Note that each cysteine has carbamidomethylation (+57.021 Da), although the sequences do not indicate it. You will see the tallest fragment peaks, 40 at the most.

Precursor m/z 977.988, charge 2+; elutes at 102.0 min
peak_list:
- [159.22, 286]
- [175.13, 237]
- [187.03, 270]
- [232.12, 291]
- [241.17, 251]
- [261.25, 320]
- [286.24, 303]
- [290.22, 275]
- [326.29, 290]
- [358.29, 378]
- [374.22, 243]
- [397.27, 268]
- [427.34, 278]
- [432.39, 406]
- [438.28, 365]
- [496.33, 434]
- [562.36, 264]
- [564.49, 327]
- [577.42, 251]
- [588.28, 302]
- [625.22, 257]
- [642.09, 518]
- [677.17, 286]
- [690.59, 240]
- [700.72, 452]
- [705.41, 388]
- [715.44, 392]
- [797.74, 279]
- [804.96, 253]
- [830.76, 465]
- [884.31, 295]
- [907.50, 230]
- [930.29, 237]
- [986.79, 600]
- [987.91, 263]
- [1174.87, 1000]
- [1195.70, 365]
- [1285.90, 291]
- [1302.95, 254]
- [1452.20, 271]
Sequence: TSPYGFQGMGVDGLILGSR
Certainty: 0.99
Mods: none; Chemical formula: C86H135N23O27S; Matched intensity: 36%; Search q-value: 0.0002; Protein: Phospho-2-dehydro-3-deoxyheptonate aldolase/chorismate mutase (DR_1001, Q9RVM6); Position in protein: 171-189; Species: Deinococcus radiodurans
Peak assignments: {"y1": 175.13, "b3": 286.24, "y4": 432.39, "y12^2": 588.28, "y7": 715.44, "y8": 830.76, "y17^2": 884.31, "y10": 986.79, "y10 M+1": 987.91, "y12": 1174.87, "y13-NH3": 1285.90, "y13": 1302.95}

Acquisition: The sample under study is from Deinococcus radiodurans R1 = ATCC 13939 = DSM 20539. Recorded for this sample: strain: R1 (ATCC 13939); material: whole-cell lysate; genotype: wild type; treatment: 8-oxoG-modified RNA bait; medium: TGY; time: harvested at OD600 0.8; extract: RNA affinity pull-down eluate. The digest was prepared with trypsin. The experiment used HCD for fragmentation. Fragment tolerance: 0.5 m/z.